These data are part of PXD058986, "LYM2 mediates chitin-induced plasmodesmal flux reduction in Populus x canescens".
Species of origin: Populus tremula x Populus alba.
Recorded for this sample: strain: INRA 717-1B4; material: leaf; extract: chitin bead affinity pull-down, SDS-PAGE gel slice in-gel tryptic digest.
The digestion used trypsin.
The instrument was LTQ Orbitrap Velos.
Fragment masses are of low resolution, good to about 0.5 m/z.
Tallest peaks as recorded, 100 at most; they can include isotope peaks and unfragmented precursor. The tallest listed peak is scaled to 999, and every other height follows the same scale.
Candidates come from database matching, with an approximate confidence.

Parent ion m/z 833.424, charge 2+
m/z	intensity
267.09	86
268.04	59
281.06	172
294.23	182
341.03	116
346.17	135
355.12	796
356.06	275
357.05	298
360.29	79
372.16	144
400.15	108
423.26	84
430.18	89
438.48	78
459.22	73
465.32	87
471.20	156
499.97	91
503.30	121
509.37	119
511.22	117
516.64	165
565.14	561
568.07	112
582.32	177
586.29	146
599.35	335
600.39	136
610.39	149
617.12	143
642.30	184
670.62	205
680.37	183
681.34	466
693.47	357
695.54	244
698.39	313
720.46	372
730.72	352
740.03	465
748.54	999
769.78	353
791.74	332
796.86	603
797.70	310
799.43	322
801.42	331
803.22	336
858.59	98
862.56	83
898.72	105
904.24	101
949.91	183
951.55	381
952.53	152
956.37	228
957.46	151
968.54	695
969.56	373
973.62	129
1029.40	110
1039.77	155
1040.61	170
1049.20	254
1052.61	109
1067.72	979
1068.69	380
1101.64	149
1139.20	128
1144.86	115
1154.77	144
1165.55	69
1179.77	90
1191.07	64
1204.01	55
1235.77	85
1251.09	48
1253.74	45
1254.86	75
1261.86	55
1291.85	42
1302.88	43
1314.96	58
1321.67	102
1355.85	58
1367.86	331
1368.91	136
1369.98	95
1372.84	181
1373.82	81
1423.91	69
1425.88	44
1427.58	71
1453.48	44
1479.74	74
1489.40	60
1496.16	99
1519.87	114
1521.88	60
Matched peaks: {"294.23": "y2 +FK", "565.14": "y5 +GDV", "693.47": "y6 +Q", "968.54": "y8 +QF", "1067.72": "y9 +V", "1253.74": "y10 +W", "1367.86": "y11 +N", "748.54": "y12 2+ +Q", "599.35": "b5", "698.39": "b6 +V", "973.62": "b8 +QF", "1101.64": "b9 +Q", "1372.84": "b12 +GDV", "1519.87": "b13 +F", "1235.77": "y10-H2O", "582.32": "b5-NH3", "680.37": "b6-H2O", "681.34": "b6-NH3", "1355.85": "b12-NH3", "600.39": "b5 13C", "969.56": "y8 13C", "1068.69": "y9 13C", "1368.91": "y11 13C", "1373.82": "b12 13C"}
Likeliest peptide: AVQNWVQFQGDVFK - 99%
Bond coverage: 9 of 13 | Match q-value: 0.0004